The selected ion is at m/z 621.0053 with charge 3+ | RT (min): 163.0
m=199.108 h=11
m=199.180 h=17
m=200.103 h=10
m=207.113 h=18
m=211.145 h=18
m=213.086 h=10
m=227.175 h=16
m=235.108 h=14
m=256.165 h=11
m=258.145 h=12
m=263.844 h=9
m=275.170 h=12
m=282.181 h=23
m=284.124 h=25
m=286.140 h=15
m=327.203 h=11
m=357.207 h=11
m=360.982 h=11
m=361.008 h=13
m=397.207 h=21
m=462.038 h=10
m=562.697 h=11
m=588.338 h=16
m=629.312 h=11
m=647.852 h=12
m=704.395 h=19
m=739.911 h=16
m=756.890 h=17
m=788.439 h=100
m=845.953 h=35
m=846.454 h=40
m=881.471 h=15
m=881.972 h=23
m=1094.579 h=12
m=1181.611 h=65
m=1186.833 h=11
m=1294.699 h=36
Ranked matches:
* VADPALISVAQSVLAEQK and a sodium ion in place of a proton (+21.982 Da), position not fixed by the fragments, 90%
Protein: DUF1015 domain-containing protein (CT0137, Q8KG31)
Residues: 185-202
Neutral mass: 1859.994 Da
Peaks accounted for: {"199.180": "int(LI-CO)", "200.103": "int(AQ)", "213.086": "int(DP)", "227.175": "int(LI)", "258.145": "a3", "275.170": "y2", "282.181": "int(PAL)", "284.124": "int(ADP)", "286.140": "b3", "397.207": "int(DPAL)", "647.852": "y12++", "704.395": "y13++", "739.911": "y14++", "788.439": "y15++", "845.953": "y16++", "846.454": "y16++ iso1", "881.471": "y17++", "881.972": "y17++ iso1", "1094.579": "y10", "1181.611": "y11", "1294.699": "y12"}

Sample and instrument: This sample is of Chlorobaculum tepidum TLS origin. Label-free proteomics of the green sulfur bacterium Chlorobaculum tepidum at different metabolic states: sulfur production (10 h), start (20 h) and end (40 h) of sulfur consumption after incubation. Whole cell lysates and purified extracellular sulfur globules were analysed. Enzyme used for proteolysis: trypsin. Fragmentation: HCD.